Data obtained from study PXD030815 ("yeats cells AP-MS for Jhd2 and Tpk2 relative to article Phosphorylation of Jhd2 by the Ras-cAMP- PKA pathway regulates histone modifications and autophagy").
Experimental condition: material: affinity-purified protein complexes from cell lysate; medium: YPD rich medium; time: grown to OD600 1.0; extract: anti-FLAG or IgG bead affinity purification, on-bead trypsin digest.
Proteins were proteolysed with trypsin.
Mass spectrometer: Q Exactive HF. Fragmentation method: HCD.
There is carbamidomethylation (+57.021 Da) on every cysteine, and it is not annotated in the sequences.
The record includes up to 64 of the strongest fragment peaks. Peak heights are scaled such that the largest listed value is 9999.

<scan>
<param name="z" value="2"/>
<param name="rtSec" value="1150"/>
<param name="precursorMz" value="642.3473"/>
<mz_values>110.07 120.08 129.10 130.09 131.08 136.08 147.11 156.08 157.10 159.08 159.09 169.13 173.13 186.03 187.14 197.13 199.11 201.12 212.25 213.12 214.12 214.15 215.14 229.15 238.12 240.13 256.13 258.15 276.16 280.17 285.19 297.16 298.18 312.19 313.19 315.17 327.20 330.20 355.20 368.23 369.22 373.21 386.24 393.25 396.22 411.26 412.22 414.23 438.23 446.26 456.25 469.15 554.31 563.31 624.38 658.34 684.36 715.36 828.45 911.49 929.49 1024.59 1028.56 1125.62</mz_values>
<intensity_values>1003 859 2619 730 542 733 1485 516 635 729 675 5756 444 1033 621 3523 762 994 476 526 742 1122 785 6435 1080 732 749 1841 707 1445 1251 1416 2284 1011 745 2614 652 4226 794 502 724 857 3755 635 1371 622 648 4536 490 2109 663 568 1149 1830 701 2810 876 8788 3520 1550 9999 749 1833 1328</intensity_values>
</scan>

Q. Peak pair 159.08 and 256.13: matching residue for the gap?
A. The residue mass of proline (P) is 97.05, which matches the gap of 97.05.

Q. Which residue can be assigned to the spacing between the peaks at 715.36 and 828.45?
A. The separation is 113.09, consistent with leucine or isoleucine (L/I) at residue mass 113.08.

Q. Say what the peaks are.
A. y1 +K 147.11; y2 +E 276.16; y4 +GI 446.26; y6 +PD 658.34; y7 +G 715.36; y8 +L 828.45; y9 +T 929.49; y10 +V 1028.56; y11 +P 1125.62; y11++ 563.31; b2 +AS 159.08; b3 +P 256.13; b4 +V 355.20; b5 +T 456.25; y1-H2O 129.10; y1-NH3 130.09; y2-H2O 258.15; y11-H2O++ 554.31; b3-H2O 238.12; b5-H2O 438.23; a2 131.08; a4 327.20; int PV-CO 169.13; int VT-CO 173.13; int TL-CO 187.14; int PV 197.13; int VT 201.12; int TL 215.14; int PVT-H2O 280.17; int PVT 298.18; int TLGP 369.22; int PVTL 411.26

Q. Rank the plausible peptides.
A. {"ASPVTLGPDGIEK": "99%"}

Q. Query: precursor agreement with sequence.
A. theoretical_mz=642.3457; error=+2.5 ppm.

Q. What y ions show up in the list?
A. y1, y2, y4, y6, y7, y8, y9, y10 and y11.